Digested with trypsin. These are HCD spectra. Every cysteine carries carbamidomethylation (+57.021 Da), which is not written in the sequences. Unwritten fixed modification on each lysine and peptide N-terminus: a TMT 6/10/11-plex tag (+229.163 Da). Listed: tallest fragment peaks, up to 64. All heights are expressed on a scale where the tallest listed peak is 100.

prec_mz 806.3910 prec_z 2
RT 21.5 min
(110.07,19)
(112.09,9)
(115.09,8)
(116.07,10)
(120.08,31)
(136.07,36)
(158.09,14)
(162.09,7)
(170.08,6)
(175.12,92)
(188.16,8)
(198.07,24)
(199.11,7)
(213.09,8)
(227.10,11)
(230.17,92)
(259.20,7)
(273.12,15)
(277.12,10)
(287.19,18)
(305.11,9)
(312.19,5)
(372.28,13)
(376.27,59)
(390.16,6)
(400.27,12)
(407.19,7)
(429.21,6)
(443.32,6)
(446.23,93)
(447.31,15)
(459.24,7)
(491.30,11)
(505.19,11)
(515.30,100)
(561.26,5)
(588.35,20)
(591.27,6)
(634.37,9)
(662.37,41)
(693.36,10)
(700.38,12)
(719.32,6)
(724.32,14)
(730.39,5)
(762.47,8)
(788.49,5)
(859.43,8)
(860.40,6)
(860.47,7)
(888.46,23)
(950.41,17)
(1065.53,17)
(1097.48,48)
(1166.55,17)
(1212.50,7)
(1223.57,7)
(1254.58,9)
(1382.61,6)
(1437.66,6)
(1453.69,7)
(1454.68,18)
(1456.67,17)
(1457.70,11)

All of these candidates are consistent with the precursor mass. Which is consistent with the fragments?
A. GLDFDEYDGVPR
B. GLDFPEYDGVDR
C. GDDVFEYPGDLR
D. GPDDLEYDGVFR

Pick B, GLDFPEYDGVDR. Ion matches (b and y): 9 for A, 15 for B, 3 for C and 3 for D.

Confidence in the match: secure, 99%
Ions assigned: {"112.09": "Imm-R-NH3", "120.08": "Imm-F", "136.07": "Imm-Y", "158.09": "y1-NH3", "175.12": "y1", "199.11": "PE-CO internal", "227.10": "PE internal", "230.17": "intact tag", "259.20": "a1", "273.12": "y2-NH3", "287.19": "b1", "372.28": "a2", "390.16": "PEY internal", "400.27": "b2", "429.21": "y4-NH3", "446.23": "y4", "505.19": "PEYD internal", "515.30": "b3", "561.26": "y5", "634.37": "a4", "662.37": "b4", "724.32": "y6", "860.47": "a6", "888.46": "b6", "950.41": "y8", "1097.48": "y9", "1166.55": "b8", "1212.50": "y10", "1223.57": "b9", "1437.66": "b11"}